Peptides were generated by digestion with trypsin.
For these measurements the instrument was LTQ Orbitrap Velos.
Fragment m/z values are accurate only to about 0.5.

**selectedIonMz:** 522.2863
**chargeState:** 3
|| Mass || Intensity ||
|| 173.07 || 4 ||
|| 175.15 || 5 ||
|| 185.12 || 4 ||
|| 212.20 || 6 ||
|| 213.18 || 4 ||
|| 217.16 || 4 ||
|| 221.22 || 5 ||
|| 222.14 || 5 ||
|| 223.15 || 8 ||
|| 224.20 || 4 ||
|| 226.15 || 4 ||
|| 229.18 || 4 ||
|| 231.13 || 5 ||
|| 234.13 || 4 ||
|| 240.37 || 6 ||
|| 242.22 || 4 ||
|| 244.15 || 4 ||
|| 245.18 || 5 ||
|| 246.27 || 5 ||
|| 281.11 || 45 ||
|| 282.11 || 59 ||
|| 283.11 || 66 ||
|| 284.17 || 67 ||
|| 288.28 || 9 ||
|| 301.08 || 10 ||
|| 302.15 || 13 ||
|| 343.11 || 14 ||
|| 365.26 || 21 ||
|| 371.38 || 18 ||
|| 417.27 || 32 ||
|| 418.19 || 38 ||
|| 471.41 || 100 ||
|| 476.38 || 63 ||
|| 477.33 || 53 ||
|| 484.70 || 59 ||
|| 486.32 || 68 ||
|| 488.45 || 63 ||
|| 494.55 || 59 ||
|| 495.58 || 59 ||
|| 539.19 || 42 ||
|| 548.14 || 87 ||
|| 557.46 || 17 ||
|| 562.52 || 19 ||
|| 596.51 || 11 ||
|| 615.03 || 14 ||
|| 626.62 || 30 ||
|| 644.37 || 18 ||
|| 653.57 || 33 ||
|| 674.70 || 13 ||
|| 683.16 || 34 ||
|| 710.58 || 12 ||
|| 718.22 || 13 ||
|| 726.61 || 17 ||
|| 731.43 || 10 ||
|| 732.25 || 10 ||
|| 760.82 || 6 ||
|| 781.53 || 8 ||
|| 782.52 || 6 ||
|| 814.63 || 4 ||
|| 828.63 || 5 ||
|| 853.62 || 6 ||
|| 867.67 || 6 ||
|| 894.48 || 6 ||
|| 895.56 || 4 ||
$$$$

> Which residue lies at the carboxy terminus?
Lysine, symbol K.

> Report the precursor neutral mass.
That works out to 1563.837 Da: (m/z − 1.00728) × 3.

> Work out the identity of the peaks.
m/z 471.41: y4
m/z 562.52: y9(2+)
m/z 626.62: y10(2+) +K
m/z 418.19: y10(3+)
m/z 683.16: y11(2+) +I
m/z 726.61: y12(2+) +S
m/z 484.70: y12(3+)
m/z 557.46: b5
m/z 548.14: b9(2+)
m/z 596.51: b10(2+) +P
m/z 653.57: b11(2+) +N
m/z 644.37: b11-H2O(2+)
m/z 173.07: a2

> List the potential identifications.
LSIKDHERDPNLK
Probability correct: 99%